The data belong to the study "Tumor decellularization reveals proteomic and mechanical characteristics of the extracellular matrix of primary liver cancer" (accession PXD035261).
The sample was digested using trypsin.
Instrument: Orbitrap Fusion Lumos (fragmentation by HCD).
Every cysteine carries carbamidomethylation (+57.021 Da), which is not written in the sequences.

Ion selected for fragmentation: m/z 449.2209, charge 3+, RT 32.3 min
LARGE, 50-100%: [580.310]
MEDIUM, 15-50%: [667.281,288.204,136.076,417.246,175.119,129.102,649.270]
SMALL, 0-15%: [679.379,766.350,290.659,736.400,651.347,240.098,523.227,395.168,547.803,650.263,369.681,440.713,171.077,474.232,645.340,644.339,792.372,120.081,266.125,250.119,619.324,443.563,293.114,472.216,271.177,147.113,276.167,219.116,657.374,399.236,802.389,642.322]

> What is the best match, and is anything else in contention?
AGHEQSGVYELR
Assignment confidence: firm

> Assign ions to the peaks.
y1 +R (175.12); y2 +L (288.20); y3 +E (417.25); y4 +Y (580.31); y4^2 (290.66); y5 +V (679.38); y6 +G (736.40); b3 +AGH (266.13); b4 +E (395.17); b5 +Q (523.23); b7 +SG (667.28); b8 +V (766.35); y2-NH3 (271.18); y3-H2O (399.24); b7-H2O (649.27); internal YE (293.11); Y immonium (136.08)

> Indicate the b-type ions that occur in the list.
b3, b4, b5, b7 and b8.